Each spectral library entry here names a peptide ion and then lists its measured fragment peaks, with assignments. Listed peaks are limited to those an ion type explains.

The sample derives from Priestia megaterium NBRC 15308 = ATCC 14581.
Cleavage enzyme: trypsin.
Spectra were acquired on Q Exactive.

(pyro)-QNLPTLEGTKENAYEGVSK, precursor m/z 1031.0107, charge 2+
147.112 / 20 y1
171.112 / 57 internal PT-CO
181.097 / 93 internal PT-H2O
199.108 / 45 internal PT
216.135 / 38 y2-H2O
226.081 / 7 b2
234.144 / 68 y2
243.133 / 7 internal LE
294.180 / 18 internal LPT-H2O
311.171 / 16 a3
312.191 / 8 internal LPT
339.167 / 31 b3
390.234 / 57 y4
441.236 / 40 internal PTLE
501.264 / 14 y5-H2O
519.260 / 100 b5-H2O
520.243 / 18 b5-NH3
537.269 / 23 b5
632.339 / 20 b6-H2O
682.341 / 25 y6
861.932 / 25 y16 2+
996.459 / 15 y9
1282.625 / 39 y12
1411.673 / 21 y13
Confidence: firm, 99%

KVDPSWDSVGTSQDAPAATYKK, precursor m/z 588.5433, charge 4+
210.159 / 6 b2-H2O
240.134 / 11 internal APA
275.208 / 7 y2
325.189 / 11 b3-H2O
326.171 / 8 b3-NH3
331.124 / 11 internal SQD
343.198 / 38 b3
438.270 / 7 y3
486.197 / 12 internal DPSW
504.245 / 10 internal PAATY
509.276 / 4 b5-H2O
527.284 / 11 b5
538.275 / 4 y10-NH3 2+
539.316 / 21 y4
610.355 / 15 y5
632.337 / 12 internal PAATYK
660.824 / 4 y13-NH3 2+
669.337 / 14 y13 2+
681.397 / 9 y6
713.356 / 5 b6
760.444 / 4 y7-H2O
778.446 / 100 y7
828.387 / 8 b7
831.459 / 4 y8-H2O
849.480 / 36 y8
897.408 / 20 b8-H2O
915.423 / 14 b8
964.506 / 32 y9
1092.570 / 4 y10
Confidence: firm, 99%

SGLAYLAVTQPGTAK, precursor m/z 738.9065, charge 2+
127.050 / 6 b2-H2O
127.087 / 2 internal PG-CO
129.102 / 14 y1-H2O
130.086 / 7 y1-NH3
136.076 / 22 imm Y
143.118 / 4 internal GL-CO
145.061 / 6 b2
147.113 / 8 y1
155.081 / 5 internal PG
157.134 / 2 internal LA-CO
159.076 / 4 internal GT
171.112 / 5 internal GL
173.092 / 5 internal TA
185.128 / 4 internal LA
200.139 / 4 y2-H2O
201.124 / 3 y2-NH3
207.113 / 8 internal AY-CO
218.150 / 8 y2
230.114 / 7 internal TQ
235.107 / 12 internal AY
240.134 / 14 b3-H2O
242.151 / 5 internal GLA
258.144 / 54 b3
301.187 / 9 y3-H2O
311.170 / 13 b4-H2O
327.166 / 15 internal TQP
329.182 / 21 b4
348.192 / 11 internal LAY
419.229 / 4 internal AYLA
455.265 / 15 y5-H2O
464.250 / 4 a5
473.273 / 100 y5
492.244 / 10 b5
583.323 / 5 y6-H2O
584.305 / 20 y6-NH3
587.320 / 5 b6-H2O
702.377 / 11 y7
801.442 / 12 y8
872.484 / 21 y9
Confidence: firm, 99%